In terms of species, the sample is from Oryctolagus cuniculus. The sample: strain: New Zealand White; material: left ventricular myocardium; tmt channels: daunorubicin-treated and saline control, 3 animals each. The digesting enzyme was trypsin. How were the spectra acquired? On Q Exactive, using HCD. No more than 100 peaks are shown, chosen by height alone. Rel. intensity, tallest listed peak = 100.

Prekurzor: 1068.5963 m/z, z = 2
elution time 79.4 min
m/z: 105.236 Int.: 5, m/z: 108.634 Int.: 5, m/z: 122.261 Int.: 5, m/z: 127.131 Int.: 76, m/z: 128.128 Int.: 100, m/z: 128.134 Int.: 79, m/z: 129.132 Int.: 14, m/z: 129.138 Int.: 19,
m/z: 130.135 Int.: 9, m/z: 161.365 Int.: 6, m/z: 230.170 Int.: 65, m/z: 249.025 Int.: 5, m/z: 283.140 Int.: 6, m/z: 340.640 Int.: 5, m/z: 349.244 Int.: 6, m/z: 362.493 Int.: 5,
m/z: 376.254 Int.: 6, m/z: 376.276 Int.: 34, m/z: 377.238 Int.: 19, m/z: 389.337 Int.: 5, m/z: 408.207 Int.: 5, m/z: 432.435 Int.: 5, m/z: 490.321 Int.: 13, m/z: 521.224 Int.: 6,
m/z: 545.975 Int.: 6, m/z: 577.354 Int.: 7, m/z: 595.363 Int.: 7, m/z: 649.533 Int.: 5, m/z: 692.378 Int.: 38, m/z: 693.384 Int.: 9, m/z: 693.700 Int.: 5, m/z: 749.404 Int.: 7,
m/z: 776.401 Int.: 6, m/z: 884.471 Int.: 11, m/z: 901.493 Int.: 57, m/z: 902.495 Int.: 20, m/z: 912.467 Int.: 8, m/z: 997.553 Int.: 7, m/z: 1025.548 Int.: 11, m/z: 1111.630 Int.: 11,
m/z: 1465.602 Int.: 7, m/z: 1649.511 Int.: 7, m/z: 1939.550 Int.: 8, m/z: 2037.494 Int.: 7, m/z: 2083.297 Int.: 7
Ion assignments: [(127.131, "reporter ion"), (128.128, "reporter ion"), (128.134, "reporter ion"), (129.132, "reporter ion"), (129.138, "reporter ion"), (130.135, "reporter ion"), (230.170, "whole tag"), (283.140, "internal PGQ"), (349.244, "a1"), (376.276, "y1"), (377.238, "b1"), (490.321, "b2"), (577.354, "b3"), (692.378, "b4"), (693.384, "b4 13C"), (749.404, "b5"), (884.471, "y6-NH3"), (901.493, "y6"), (902.495, "y6 13C"), (912.467, "b6"), (997.553, "y7-NH3"), (1025.548, "b7"), (1111.630, "y8")]
Match: (+229.16)-FLSN(+0.98)GYIPIPGQQDK(+229.16)
Estimated probability: 99%
Chemical formula: C93[13C]8H156N20[15N]2O28
Precursor mass error: +5.2 ppm
Bonds covered: 9 of 14
Species: Oryctolagus cuniculus
Neutral mass: 2135.178 Da